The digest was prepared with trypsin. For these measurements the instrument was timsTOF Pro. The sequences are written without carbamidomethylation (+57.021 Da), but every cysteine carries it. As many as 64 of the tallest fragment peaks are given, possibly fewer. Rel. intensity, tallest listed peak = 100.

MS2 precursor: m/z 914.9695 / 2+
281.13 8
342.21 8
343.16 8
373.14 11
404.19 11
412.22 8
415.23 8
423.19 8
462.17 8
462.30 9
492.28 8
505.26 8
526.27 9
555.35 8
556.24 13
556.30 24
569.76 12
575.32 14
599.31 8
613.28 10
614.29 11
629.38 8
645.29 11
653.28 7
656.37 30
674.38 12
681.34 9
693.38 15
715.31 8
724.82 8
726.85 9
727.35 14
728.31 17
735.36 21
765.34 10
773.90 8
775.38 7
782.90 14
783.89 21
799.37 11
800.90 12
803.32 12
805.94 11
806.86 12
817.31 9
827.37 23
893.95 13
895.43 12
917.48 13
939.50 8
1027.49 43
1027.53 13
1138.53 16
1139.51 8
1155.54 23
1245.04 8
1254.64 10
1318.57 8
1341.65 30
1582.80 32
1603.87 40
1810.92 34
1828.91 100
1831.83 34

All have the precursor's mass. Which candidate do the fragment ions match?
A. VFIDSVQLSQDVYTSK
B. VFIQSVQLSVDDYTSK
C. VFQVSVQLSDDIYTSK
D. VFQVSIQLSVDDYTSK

B, sequence VFIQSVQLSVDDYTSK. b and y ions with a match: 2 for A, 11 for B, 1 for C and 7 for D.

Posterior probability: 99%
What each peak is:
y5 613.28
y6 728.31
y7 827.37
y9 1027.49
y10 1155.54
y11 1254.64
y12 1341.65
y13²⁺ 735.36
y14 1582.80
b5 575.32
b6 674.38
y9-H2O²⁺ 505.26
y10-NH3 1138.53
y10-NH3²⁺ 569.76
y13-NH3²⁺ 726.85
y14-H2O²⁺ 782.90
b6-H2O 656.37